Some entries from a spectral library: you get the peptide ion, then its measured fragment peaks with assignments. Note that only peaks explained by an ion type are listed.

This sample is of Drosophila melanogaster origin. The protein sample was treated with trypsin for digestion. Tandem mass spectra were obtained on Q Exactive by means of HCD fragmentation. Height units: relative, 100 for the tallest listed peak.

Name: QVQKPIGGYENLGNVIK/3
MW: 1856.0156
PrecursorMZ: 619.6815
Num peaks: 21
101.071 24 a1+
102.055 24 E immonium
129.102 66 y1-H2O+
130.086 31 y1-NH3+
136.076 100 Y immonium
147.113 50 y1+
200.139 40 a2+
210.124 14 b2-H2O+
211.108 13 b2-NH3+
228.134 24 b2+
260.197 21 y2+
271.140 16 internal GNV
338.182 12 b3-H2O+
339.165 18 b3-NH3+
466.278 9 b4-H2O+
530.330 45 y5+
643.416 17 y6+
757.456 30 y7+
791.444 12 b8-NH3+
886.501 18 y8+
1163.607 14 y11+
How sure: 99%

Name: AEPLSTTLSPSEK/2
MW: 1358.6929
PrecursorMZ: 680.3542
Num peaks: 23
102.055 21 E immonium
129.102 25 y1-H2O+
130.086 12 y1-NH3+
147.113 21 y1+
173.092 34 a2+
183.149 100 internal PL-CO
201.087 23 b2+
201.124 9 internal LS
211.144 42 internal PL
258.145 14 y2-H2O+
298.140 10 b3+
298.176 20 internal PLS
460.240 53 y4+
547.273 34 y5+
571.309 8 y11-H2O++
580.313 23 y11++
660.354 16 y6+
761.406 18 y7+
862.450 19 y8+
931.476 7 y9-H2O+
949.484 73 y9+
1062.568 19 y10+
1159.627 14 y11+
How sure: 99%